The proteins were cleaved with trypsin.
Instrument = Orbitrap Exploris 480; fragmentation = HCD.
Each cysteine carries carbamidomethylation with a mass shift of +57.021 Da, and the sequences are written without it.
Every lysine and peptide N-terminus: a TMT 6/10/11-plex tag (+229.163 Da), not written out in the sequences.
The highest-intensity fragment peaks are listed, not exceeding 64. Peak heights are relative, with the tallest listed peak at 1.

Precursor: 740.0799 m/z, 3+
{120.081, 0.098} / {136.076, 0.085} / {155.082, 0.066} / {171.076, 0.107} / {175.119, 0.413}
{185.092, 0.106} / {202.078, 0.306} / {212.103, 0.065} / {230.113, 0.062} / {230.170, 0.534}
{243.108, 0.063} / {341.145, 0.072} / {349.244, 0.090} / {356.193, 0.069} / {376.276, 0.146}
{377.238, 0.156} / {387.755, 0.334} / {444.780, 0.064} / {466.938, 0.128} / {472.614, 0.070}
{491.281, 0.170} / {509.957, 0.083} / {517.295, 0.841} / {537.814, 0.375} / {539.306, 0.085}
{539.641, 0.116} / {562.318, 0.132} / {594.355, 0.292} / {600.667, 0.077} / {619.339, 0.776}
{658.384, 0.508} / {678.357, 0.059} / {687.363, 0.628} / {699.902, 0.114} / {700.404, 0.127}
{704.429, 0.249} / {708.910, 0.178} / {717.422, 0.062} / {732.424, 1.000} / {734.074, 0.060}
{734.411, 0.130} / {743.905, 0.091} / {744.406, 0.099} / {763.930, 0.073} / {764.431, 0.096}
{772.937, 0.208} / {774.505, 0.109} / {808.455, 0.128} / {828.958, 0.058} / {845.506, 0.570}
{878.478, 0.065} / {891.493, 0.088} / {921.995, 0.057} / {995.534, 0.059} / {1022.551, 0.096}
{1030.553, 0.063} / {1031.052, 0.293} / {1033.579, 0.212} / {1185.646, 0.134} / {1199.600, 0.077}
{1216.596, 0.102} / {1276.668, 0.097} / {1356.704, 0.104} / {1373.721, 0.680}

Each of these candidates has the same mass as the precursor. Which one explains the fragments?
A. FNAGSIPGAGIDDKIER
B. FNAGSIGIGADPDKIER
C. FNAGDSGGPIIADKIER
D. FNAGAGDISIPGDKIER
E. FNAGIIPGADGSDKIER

E
Matches among the b and y ions: 10 for A, 10 for B, 9 for C, 9 for D and 18 for E.

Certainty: 99%
Assigned peaks:
- y1+, 175.119
- y4+, 774.505
- y4++, 387.755
- y7+, 1033.579
- y7++, 517.295
- y10+, 1276.668
- y11+, 1373.721
- y11++, 687.363
- y12++, 743.905
- y14++, 828.958
- b1+, 377.238
- b2+, 491.281
- b3+, 562.318
- b4+, 619.339
- b5+, 732.424
- b6+, 845.506
- b10+, 1185.646
- b16++, 1022.551
- y11-NH3+, 1356.704
- y11-H2O++, 678.357
- a1+, 349.244
- a5+, 704.429
- precursor-H2O+++, 734.074
- internal-PG, 155.082
- internal-NAG, 243.108
- internal-PGAD, 341.145
- internal-NAGI, 356.193
- imm. F, 120.081
- cleaved tag, 230.170
- precursor-H2O+++ iso1, 734.411
- y12++ iso1, 744.406